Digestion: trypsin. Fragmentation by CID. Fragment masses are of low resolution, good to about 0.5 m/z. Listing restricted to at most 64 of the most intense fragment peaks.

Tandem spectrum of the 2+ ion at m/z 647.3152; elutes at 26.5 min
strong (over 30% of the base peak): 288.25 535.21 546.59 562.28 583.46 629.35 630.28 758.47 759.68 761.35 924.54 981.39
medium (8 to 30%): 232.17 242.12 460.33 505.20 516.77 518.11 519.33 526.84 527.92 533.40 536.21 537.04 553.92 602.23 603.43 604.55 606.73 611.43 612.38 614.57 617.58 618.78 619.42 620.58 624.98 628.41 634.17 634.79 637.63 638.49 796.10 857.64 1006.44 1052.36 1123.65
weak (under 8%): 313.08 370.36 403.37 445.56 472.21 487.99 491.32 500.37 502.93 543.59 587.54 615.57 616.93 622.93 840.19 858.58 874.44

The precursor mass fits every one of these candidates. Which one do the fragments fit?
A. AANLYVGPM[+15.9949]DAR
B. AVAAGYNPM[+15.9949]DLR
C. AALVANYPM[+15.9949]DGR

B, i.e. AVAAGYNPM[+15.9949]DLR.

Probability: 98%
Ion assignments: 242.12 b3; 288.25 y2; 313.08 b4; 370.36 b5; 403.37 y3; 491.32 y8(2+); 526.84 y9(2+); 533.40 b6; 562.28 y10(2+); 629.35 b7-H2O or y5-H2O; 761.35 y6; 874.44 b9-NH3; 924.54 y7; 981.39 y8; 1006.44 b10; 1052.36 y9; 1123.65 y10